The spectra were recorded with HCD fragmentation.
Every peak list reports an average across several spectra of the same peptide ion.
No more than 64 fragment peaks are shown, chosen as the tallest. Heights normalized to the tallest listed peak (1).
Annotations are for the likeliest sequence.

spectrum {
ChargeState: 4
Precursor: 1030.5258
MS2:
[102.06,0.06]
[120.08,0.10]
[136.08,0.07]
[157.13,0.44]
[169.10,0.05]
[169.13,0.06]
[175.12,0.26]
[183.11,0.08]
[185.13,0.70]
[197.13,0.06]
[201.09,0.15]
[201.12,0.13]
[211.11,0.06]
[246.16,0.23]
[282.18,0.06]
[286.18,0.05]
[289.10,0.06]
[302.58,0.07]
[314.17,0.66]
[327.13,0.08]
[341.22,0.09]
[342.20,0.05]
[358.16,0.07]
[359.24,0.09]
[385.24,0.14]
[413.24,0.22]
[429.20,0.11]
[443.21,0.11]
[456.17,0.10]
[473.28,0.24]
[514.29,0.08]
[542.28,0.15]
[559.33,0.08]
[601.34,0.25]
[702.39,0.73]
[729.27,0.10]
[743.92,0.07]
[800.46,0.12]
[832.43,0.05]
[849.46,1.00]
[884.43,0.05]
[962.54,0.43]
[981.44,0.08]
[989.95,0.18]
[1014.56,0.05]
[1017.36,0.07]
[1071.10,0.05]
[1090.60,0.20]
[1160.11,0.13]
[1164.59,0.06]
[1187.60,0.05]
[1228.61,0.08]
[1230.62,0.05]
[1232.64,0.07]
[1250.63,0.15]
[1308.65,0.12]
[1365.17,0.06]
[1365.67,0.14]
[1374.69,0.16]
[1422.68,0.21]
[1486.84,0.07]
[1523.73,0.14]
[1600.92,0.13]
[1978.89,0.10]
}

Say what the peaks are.
  175.12 y1 +R
  246.16 y2 +A
  359.24 y3 +L
  473.28 y4 +N
  601.34 y5 +Q
  702.39 y6 +T
  849.46 y7 +F
  962.54 y8 +L
  1090.60 y9 +Q
  1250.63 y10 +C[Carbamidomethyl]
  1365.67 y11 +D
  1422.68 y12 +G
  1523.73 y13 +T
  1978.89 y17
  989.95 y17 2+
  185.13 b2 +LA
  314.17 b3 +E
  413.24 b4 +V
  542.28 b5 +E
  1014.56 b20 2+
  1071.10 b21 2+ +L
  832.43 y7-NH3
  981.44 y17-NH3 2+
  157.13 a2
  286.18 a3
  385.24 a4
  514.29 a5
  169.10 internal PA
  201.09 internal AE
  282.18 internal PAL
  289.10 internal C[Carbamidomethyl]Q
  327.13 internal PND
  358.16 internal EVE
  429.20 internal AEVE
  456.17 internal PNDE
  102.06 Imm-E
  120.08 Imm-F

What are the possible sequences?
LAEVEPALAEVAHKLTGGLQLPNDETGDC[Carbamidomethyl]QLFTQNLAR, secure, 99%

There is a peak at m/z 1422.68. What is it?
The peak at m/z 1422.68 is y12: the last 12 residues (GDCQLFTQNLAR), charge 1+.

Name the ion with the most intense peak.
The signal at m/z 849.46 is annotated y7: the last 7 residues (FTQNLAR), charge 1+.

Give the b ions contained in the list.
b2, b3, b4, b5, b20 and b21.